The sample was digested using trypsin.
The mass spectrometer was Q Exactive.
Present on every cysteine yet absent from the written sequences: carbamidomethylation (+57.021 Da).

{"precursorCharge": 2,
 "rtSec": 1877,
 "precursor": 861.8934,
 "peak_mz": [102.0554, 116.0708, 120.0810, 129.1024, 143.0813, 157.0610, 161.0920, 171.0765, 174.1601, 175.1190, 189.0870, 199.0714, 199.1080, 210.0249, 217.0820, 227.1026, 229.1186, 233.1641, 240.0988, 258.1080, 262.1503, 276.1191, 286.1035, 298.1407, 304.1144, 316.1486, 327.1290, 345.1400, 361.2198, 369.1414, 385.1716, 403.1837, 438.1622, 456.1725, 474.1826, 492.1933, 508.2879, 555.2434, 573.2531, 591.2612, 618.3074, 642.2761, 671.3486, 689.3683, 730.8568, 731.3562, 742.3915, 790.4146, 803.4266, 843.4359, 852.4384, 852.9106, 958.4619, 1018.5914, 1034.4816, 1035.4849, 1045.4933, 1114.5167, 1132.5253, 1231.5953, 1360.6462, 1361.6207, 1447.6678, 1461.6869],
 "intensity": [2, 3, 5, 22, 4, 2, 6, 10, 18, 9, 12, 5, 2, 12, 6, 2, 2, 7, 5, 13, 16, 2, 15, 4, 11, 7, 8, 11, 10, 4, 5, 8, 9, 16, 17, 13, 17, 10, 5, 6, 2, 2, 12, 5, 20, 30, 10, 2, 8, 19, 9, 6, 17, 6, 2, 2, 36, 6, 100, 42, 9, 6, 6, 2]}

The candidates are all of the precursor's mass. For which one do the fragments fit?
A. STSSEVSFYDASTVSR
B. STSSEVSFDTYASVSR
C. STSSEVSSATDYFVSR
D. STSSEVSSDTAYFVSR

D
The b and y ions that match come to 12 for A, 12 for B, 15 for C and 17 for D.

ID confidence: 99%
Fragment assignments: 102.06: imm. E, 120.08: imm. F, 161.09: a2, 171.08: b2-H2O, 175.12: y1, 189.09: b2, 199.07: internal SE-H2O, 217.08: internal SE, 229.12: internal EV, 258.11: b3-H2O, 262.15: y2, 276.12: b3, 286.10: internal SSE-H2O, 298.14: internal SEV-H2O, 304.11: internal SSE, 316.15: internal SEV, 345.14: b4-H2O, 361.22: y3, 403.18: internal SSEV, 474.18: b5-H2O, 492.19: b5, 508.29: y4, 573.25: b6-H2O, 591.26: b6, 671.35: y5, 742.39: y6, 843.44: y7, 958.46: y8, 1045.49: y9, 1114.52: y10-H2O, 1132.53: y10, 1231.60: y11, 1360.65: y12, 1447.67: y13